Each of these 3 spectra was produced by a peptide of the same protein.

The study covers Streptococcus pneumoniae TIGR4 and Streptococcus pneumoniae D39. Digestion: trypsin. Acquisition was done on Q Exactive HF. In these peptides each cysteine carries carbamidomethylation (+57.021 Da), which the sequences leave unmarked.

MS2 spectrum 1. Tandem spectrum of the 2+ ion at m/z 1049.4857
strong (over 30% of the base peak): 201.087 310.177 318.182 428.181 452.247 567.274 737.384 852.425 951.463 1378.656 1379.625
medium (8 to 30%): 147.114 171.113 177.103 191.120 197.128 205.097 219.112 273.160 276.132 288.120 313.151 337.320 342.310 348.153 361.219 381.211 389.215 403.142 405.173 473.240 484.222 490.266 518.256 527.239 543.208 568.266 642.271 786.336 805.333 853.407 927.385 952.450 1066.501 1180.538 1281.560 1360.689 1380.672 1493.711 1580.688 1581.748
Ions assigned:
147.114,y1
171.113,b2
177.103,int(GF-CO)
201.087,int(AE)
205.097,int(GF)
219.112,int(FA)
276.132,int(GFA)
288.120,int(AES)
310.177,y2
313.151,int(PTN)
318.182,b3
348.153,int(FAE)
381.211,y3
389.215,b4
403.142,int(AESD)
405.173,int(GFAE)
452.247,y4
490.266,a5
518.256,b5
567.274,y5
642.271,int(PTNDVD)
737.384,y7
852.425,y8
951.463,y9
1066.501,y10
1180.538,y11
1378.656,y13
1580.688,y15
Assignment: LGFAESDPTNDVDGIDAAYK
Confidence: near certain

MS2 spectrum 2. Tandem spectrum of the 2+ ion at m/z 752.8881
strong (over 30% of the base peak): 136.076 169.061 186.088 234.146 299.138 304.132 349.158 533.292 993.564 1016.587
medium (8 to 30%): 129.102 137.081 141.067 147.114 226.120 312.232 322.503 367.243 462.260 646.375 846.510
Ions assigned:
129.102,y1-H2O
136.076,Y immonium
137.081,Y immonium isotope
147.114,y1
169.061,b2-NH3
186.088,b2
234.146,y2
462.260,y4
533.292,y5
646.375,y6
846.510,y8
993.564,y9
Assignment: ANYYFSILALDSK
Confidence: near certain

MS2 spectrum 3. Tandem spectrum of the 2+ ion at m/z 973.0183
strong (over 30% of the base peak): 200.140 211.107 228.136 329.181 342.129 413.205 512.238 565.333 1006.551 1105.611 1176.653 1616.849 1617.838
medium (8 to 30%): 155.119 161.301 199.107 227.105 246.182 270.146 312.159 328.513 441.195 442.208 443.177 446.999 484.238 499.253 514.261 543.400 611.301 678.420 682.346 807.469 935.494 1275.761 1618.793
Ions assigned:
199.107,int(TP)
200.140,a2
211.107,b2-NH3
228.136,b2
246.182,y2
312.159,b3-NH3
329.181,b3
342.129,int(PED)
441.195,int(PEDV)
443.177,int(TPED)
512.238,int(PEDVA)
565.333,y5
611.301,int(PEDVAV)
678.420,y6
807.469,y7
1006.551,y9
1105.611,y10
1176.653,y11
1616.849,y15
Assignment: NITPEDVAVAQELGYVVK
Confidence: near certain

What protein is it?
Homoserine dehydrogenase (hom, A0A0H2ZNU7, Streptococcus pneumoniae).

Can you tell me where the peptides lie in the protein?
LGFAESDPTNDVDGIDAAYK (187-206), NITPEDVAVAQELGYVVK (231-248), ANYYFSILALDSK (348-360).

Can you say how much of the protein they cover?
That is 51 of 428 residues, so 12%.